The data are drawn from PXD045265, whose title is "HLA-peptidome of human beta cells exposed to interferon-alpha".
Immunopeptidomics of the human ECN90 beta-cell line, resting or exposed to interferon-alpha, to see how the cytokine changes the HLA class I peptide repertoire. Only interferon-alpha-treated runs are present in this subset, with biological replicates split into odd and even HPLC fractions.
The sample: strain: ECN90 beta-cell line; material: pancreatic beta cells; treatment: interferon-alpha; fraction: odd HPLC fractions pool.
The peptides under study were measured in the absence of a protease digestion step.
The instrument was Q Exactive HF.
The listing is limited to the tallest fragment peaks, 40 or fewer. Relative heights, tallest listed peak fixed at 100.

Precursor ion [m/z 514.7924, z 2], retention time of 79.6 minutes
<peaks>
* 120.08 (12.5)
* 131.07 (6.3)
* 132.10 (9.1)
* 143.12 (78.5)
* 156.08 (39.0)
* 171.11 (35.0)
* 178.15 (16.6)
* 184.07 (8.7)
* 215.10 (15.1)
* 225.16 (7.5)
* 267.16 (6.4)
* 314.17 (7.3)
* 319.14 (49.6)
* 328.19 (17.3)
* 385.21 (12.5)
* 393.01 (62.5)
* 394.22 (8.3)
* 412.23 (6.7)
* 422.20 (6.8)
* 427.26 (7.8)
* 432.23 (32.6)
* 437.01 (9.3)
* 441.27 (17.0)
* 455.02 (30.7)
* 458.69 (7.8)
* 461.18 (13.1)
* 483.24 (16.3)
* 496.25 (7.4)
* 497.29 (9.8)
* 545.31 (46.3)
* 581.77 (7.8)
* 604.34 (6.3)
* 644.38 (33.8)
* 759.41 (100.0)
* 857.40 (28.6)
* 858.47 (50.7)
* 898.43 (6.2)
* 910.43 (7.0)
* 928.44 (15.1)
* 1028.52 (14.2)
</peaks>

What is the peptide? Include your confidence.
GLVDVILYH, very high, 99%

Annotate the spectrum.
143.12 = a(2); 156.08 = y(1); 171.11 = b(2); 215.10 = int VD; 314.17 = int VDV; 319.14 = y(2); 328.19 = int LVD; 385.21 = b(4); 427.26 = int LVDV; 432.23 = y(3); 441.27 = int DVIL; 545.31 = y(4); 644.38 = y(5); 759.41 = y(6); 858.47 = y(7)

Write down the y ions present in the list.
y1, y2, y3, y4, y5, y6 and y7.

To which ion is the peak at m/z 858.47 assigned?
You are looking at y(7) at m/z 858.47, which corresponds to the last 7 residues (VDVILYH), charge 1+.

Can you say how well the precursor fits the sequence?
The m/z should be 514.7924 in theory, so the error is 0.0 ppm.

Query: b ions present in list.
b2 and b4.